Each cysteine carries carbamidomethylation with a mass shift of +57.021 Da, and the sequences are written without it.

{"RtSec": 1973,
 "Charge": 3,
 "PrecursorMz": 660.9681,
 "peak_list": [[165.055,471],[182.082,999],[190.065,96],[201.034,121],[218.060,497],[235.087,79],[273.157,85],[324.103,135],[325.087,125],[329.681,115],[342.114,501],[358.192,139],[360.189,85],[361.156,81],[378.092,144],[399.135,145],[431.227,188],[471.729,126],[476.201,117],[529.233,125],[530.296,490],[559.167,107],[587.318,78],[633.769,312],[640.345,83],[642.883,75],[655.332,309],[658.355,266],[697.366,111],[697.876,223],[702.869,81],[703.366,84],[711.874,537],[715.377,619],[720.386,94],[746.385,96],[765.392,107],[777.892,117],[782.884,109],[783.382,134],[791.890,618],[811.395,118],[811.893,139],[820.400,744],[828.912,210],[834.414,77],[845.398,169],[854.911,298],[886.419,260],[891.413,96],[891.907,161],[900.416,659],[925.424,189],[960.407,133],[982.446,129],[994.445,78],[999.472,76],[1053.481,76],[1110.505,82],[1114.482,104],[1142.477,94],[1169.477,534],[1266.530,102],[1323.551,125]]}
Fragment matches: 182.082 y1 | 342.114 y2 | 399.135 y3 | 559.167 y4 | 1169.477 y9 | 1266.530 y10 | 633.769 y10++ | 1323.551 y11 | 273.157 b3 | 360.189 b4 | 431.227 b5 | 530.296 b6 | 658.355 b7 | 329.681 b7++ | 715.377 b8 | 358.192 b8++ | 655.332 b13++ | 711.874 b14++ | 791.890 b15++ | 820.400 b16++ | 900.416 b17++ | 324.103 y2-H2O | 640.345 b7-H2O | 697.366 b8-H2O | 702.869 b14-H2O++ | 703.366 b14-NH3++ | 782.884 b15-H2O++ | 783.382 b15-NH3++ | 811.395 b16-H2O++ | 811.893 b16-NH3++ | 891.413 b17-H2O++ | 891.907 b17-NH3++ | 190.065 int(CG-CO) | 218.060 int(CG) | 378.092 int(CGC)
Potential peptides: {"SGKSAVQGPPERDLCGCY": "secure"}
Chemical formula: C81H129N25O29S2
Calculated monoisotopic mass: 1979.8829 Da
Intensity explained: 71%
Bonds covered: 12 of 17
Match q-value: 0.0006
Precursor neutral mass: 1979.882 Da
Peptide ends: one end was not made by the enzyme
Residues whose order the peaks leave open: S1-K3, P10-D13

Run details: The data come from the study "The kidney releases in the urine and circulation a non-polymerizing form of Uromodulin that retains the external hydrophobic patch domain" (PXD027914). Sample origin: Homo sapiens. Recorded for this sample: method: Orbitrap Fusion Lumos, chymotrypsin digest, EThcD. Proteins were subjected to digestion with chymotrypsin. Fragmentation | HCD.